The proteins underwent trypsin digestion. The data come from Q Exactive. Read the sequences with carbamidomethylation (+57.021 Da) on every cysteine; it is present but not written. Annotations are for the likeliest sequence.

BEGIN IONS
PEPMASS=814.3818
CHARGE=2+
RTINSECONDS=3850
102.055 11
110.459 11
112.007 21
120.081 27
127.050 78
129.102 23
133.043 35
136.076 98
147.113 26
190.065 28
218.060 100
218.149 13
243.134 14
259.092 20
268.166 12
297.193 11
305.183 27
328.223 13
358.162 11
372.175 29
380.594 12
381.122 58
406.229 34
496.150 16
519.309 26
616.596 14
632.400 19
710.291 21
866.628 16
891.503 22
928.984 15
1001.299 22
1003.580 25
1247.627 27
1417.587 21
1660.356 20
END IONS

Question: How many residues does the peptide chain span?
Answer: A total of 14 residues.

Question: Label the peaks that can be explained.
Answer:
mz,ion
147.113,y1
218.149,y2
305.183,y3
406.229,y4
519.309,y5
632.400,y6
1003.580,y9
1247.627,y11
218.060,b2
381.122,b3
496.150,b4
129.102,y1-H2O
133.043,a1
190.065,a2
243.134,EL internal
259.092,EE internal
328.223,ILT internal
358.162,DEL internal
372.175,ELE internal
102.055,Imm-E
136.076,Imm-Y

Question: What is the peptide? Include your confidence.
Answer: CGYDELEEILTSAK [0.99]

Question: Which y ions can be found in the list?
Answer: y1, y2, y3, y4, y5, y6, y9 and y11.